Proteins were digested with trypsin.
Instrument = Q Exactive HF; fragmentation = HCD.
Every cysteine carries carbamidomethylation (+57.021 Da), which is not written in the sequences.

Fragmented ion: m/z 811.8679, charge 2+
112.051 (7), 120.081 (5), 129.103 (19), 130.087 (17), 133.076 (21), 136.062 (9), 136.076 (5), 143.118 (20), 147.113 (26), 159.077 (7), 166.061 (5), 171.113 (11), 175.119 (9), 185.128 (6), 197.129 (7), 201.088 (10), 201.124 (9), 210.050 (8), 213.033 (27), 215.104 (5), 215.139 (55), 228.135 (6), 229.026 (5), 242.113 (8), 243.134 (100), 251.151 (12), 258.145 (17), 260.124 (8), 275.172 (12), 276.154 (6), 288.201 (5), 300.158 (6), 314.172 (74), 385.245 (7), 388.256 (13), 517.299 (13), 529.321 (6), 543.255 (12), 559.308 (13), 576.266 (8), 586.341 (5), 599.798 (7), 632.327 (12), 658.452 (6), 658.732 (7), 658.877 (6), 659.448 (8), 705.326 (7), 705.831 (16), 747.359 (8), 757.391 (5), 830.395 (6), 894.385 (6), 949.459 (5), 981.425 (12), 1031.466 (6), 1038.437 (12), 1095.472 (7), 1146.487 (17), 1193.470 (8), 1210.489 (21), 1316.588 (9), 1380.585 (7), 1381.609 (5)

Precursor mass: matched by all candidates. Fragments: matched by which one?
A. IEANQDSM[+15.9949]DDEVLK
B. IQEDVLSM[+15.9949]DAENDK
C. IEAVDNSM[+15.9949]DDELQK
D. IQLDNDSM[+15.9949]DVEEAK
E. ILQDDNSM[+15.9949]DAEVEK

C (IEAVDNSM[+15.9949]DDELQK). The number of matched b and y ions is 4 for A, 3 for B, 13 for C, 1 for D and 3 for E.

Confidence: 0.99
Fragment matches:
  129.10 y1-H2O
  130.09 y1-NH3
  143.12 internal AV-CO
  147.11 y1
  171.11 internal AV
  201.09 internal EA
  215.10 internal VD
  215.14 a2
  243.13 b2
  258.15 y2-NH3
  275.17 y2
  300.16 internal EAV
  314.17 b3
  388.26 y3
  517.30 y4
  632.33 y5
  747.36 y6
  830.40 y7-CH4SO
  894.39 y7
  981.43 y8
  1031.47 y9-CH4SO
  1095.47 y9
  1146.49 y10-CH4SO
  1193.47 y10-NH3
  1210.49 y10
  1380.59 y12